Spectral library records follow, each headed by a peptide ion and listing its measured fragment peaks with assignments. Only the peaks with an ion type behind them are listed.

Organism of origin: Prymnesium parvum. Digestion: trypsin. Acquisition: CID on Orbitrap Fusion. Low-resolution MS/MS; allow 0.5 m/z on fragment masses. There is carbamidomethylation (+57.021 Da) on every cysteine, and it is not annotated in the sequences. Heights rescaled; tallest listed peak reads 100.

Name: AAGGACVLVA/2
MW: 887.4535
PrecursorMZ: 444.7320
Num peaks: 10
189.14 72 y2
302.23 29 y3
328.14 43 b5
435.74 50 prec-H2O^2
488.13 16 b6
561.29 15 y5
587.29 35 b7
700.38 86 b8
701.36 49 b8+i
799.44 100 b9
Estimated probability: 99%

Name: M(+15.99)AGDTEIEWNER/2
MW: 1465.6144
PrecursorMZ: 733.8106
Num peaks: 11
418.03 18 y3
474.22 21 b5-H2O
492.26 11 b5
604.24 34 y4
724.35 100 prec-H2O^2
846.44 37 y6
863.30 13 b8
975.38 23 y7
1049.43 11 b9
1076.46 19 y8
1248.57 18 y10
Estimated probability: 99%

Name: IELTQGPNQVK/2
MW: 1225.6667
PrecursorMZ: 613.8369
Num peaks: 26
215.19 13 a2
243.15 39 b2
246.19 10 y2
356.25 19 b3
374.25 3 y3
439.23 8 b4-H2O
457.27 15 b4
492.78 28 y9^2
557.27 8 y10^2 or a5
567.33 12 b5-H2O
585.38 63 y5
586.35 16 y5+i
604.83 27 prec-H2O^2
642.43 100 y6
643.42 24 y6+i
753.44 9 y7-NH3
770.46 30 y7
771.43 9 y7+i
871.49 41 y8
872.46 14 y8+i
981.56 8 b9
984.58 44 y9
985.60 20 y9+i
1063.58 3 b10-NH3
1080.63 16 b10
1081.59 8 b10+i
Estimated probability: 99%